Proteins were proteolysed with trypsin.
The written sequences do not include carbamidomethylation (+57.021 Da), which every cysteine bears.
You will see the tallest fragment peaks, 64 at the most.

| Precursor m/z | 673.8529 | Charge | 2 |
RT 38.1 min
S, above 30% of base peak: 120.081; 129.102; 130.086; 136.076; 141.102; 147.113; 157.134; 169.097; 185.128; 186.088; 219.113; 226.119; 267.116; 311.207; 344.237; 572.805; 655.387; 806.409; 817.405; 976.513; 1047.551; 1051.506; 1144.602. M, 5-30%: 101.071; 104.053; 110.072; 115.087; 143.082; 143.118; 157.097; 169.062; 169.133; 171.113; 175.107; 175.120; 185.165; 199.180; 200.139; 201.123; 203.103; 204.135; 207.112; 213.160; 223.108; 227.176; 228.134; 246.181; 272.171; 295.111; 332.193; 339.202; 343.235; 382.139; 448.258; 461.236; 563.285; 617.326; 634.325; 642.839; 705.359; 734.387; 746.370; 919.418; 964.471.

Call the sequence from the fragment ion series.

The precursor ion (m/z 673.8529, charge 2+) has a neutral mass of 1345.691 Da.

y series, C-terminal end first, starting from the mass of water plus a proton (19.018):
y1 147.113: +128.095 = K
y2 246.181: +99.068 = V
y4 448.258: +202.077 = a mass that would fit A + M, or D + S, or T + T
y5 563.285: +115.027 = D
y6 634.325: +71.040 = A
y7 705.359: +71.034 = A
y8 806.409: +101.050 = T
y10 976.513: +170.104 = a mass that would fit A + V, or G + L/I
y11 1047.551: +71.038 = A
y12 1144.602: +97.051 = P
Gap between the last y ion and the whole peptide (MH+): 202.10 = a mass that would fit A + M, or T + T

Together the steps give {202.10}PA{170.104}TAAD{202.077}VK, with each open stretch written as its mass.

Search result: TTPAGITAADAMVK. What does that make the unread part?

202.10: TT, 202.095 by calculation
170.104: GI, 170.106 by calculation
202.077: AM, 202.078 by calculation
Total: 1345.691 Da calculated, 1345.691 Da from the precursor.

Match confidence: secure, 99%
Interpreted peaks: 104.05: immonium M; 129.10: y1-H2O; 130.09: y1-NH3; 147.11: y1; 175.11: a2; 203.10: b2; 226.12: PAG internal; 246.18: y2; 339.20: PAGI internal; 448.26: y4; 563.29: y5; 572.81: y12++; 634.33: y6; 705.36: y7; 806.41: y8; 976.51: y10; 1047.55: y11; 1144.60: y12
Apparently also in the isolation window: YMSFAEGVEQGK (2+), giving 204.14: y2; 295.11: b2; 332.19: y3; 461.24: y4; 617.33: y6; 746.37: y7; 817.41: y8; 964.47: y9; 1051.51: y10